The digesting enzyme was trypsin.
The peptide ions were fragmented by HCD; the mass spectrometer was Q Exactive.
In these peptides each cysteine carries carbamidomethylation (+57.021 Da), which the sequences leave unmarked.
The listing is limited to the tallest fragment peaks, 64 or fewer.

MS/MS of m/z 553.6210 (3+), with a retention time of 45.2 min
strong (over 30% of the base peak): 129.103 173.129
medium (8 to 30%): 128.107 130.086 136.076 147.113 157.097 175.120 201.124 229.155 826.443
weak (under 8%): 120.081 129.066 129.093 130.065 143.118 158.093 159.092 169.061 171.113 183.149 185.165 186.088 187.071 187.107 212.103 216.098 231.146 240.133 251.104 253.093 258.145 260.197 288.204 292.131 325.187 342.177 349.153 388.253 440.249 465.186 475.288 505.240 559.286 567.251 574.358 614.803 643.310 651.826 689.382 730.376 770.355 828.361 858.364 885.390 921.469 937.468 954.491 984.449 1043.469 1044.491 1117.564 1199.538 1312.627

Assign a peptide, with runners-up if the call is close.
SIGVGQYQHDVSQLK, confident

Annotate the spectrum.
147.11 y1+, 260.20 y2+, 388.25 y3+, 475.29 y4+, 574.36 y5+, 689.38 y6+, 826.44 y7+, 1117.56 y9+, 559.29 y9++, 651.83 y11++, 201.12 b2+, 258.15 b3+, 129.10 y1-H2O+, 130.09 y1-NH3+, 937.47 y8-NH3+, 614.80 y10-NH3++, 643.31 y11-NH3++, 240.13 b3-H2O+, 173.13 a2+, 143.12 IG-CO internal, 157.10 GV internal, 158.09 GQ-CO internal, 171.11 IG internal, 186.09 GQ internal, 187.11 VS internal, 216.10 SQ internal, 253.09 HD internal, 292.13 QY internal, 342.18 GVGQ internal, 349.15 GQY internal, 136.08 immonium Y

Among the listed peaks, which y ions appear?
y1, y2, y3, y4, y5, y6, y7, y9 and y11.

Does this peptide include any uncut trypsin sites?
There are none.

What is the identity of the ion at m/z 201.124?
The peak at m/z 201.124 is assigned to b2+, which represents the first 2 residues (SI), charge 1+.

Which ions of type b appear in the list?
b2 and b3.